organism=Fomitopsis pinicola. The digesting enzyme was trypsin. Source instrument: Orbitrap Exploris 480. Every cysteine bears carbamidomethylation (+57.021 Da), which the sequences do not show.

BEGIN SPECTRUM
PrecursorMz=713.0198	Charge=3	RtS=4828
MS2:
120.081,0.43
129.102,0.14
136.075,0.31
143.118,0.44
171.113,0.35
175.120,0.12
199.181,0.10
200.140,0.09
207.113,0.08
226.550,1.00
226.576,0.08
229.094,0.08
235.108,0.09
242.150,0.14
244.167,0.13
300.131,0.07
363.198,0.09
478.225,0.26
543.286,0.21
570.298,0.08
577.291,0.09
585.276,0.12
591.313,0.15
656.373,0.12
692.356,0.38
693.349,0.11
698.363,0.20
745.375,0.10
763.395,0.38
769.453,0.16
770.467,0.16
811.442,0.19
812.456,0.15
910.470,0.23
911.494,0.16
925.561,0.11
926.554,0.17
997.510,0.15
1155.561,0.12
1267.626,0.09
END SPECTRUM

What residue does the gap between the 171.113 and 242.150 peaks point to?
Measured gap 71.037 versus residue mass 71.037: a match to alanine (A).

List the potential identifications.
AVAYTAIYEGTSFATLDSTR
Assignment confidence: 0.99
Other contenders: -

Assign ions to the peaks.
143.12,a2
120.08,immonium F
763.40,y7
692.36,y6
171.11,b2
136.08,immonium Y
478.23,y4
910.47,y8
591.31,y5
242.15,b3
175.12,y1
1155.56,y11
745.38,y7-H2O
577.29,b6
363.20,y3
235.11,int AY
207.11,int AY-CO
Probably mixed in: HGYINLLVNNAGVLLGNQPK, charge 3, m/z 712.06; its peaks: y2 244.17, y5 543.29, b5 585.28, y6 656.37, b6 698.36, y7 769.45, b7 811.44